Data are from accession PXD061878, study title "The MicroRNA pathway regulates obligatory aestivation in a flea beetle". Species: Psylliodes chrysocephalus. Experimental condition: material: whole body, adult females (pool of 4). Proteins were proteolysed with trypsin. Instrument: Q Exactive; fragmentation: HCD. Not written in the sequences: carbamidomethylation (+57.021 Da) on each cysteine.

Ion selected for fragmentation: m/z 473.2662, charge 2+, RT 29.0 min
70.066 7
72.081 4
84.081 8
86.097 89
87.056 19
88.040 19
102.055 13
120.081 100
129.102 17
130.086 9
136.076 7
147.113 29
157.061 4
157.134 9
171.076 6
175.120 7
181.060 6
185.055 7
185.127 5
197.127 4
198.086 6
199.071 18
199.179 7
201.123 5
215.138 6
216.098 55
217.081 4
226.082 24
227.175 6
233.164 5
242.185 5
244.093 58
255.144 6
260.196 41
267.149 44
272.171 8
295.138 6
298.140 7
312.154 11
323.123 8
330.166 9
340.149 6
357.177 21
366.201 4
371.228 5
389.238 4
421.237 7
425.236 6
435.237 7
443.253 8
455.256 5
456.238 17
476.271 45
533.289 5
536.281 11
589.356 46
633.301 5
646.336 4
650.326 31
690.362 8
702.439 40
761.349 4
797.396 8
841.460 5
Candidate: NELISEIK, 99%
Mods: none | Molecular formula: C41H72N10O15 | Calculated monoisotopic mass: 944.5179 Da | Precursor mass error: -0.0 ppm | Bonds covered: 6 of 7 | Species: Psylliodes chrysocephalus | Observed mass: 944.518 Da
Interpreted peaks: 84.081 = immonium K-NH3 | 86.097 = immonium L/I | 87.056 = a1 | 102.055 = immonium E | 129.102 = y1-H2O | 130.086 = y1-NH3 | 147.113 = y1 | 199.071 = int SE-H2O | 199.179 = int LI-CO | 201.123 = int IS | 216.098 = a2 | 217.081 = int SE | 226.082 = b2-H2O | 227.175 = int LI | 242.185 = y2-H2O | 244.093 = b2 | 260.196 = y2 | 312.154 = int ISE-H2O | 330.166 = int ISE | 340.149 = b3-NH3 | 357.177 = b3 | 371.228 = y3-H2O | 389.238 = y3 | 443.253 = int ELIS | 476.271 = y4 | 589.356 = y5 | 702.439 = y6